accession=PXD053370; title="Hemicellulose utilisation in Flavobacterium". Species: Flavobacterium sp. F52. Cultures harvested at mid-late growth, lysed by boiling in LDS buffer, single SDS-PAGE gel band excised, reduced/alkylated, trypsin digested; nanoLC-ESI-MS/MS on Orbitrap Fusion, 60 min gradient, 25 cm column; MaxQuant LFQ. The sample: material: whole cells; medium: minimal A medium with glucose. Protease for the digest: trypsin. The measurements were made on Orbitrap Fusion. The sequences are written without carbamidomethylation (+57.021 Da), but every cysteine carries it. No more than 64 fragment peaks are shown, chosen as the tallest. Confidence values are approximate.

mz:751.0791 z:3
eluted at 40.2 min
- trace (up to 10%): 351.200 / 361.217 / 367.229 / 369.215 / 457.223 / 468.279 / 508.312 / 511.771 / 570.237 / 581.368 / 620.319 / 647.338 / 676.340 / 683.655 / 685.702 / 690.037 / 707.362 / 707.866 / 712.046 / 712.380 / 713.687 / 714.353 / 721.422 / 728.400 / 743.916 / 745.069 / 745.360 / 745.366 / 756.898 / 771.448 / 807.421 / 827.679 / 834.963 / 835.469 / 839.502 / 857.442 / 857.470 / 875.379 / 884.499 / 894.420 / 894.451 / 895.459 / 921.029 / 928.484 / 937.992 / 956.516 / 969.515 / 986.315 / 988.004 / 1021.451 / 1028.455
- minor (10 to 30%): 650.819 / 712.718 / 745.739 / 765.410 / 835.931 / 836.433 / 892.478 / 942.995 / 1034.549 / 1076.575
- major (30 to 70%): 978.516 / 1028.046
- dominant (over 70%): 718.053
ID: VPVATIGTVLYDKEGAEFTIK 0.99
Mods: none
Chemical formula: C104H167N23O32
Bonds covered: 13 of 20
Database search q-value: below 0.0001
Source protein: Phenylalanine--tRNA ligase beta subunit (pheT, A0AAC9D3I0)
Explained peaks: 508.31: y4; 765.41: y7; 894.45: y8; 650.82: y11^2; 707.36: y12^2; 756.90: y13^2; 807.42: y14^2; 835.93: y15^2; 892.48: y16^2; 943.00: y17^2; 978.52: y18^2; 1028.05: y19^2; 685.70: y19^3; 1076.58: y20^2; 718.05: y20^3; 367.23: b4; 468.28: b5; 581.37: b6; 969.52: y18-18^2; 721.42: b8-18; 988.00: b19-17^2; 745.07: precursor-18^3; 707.87: y12^2+i; 836.43: y15^2+i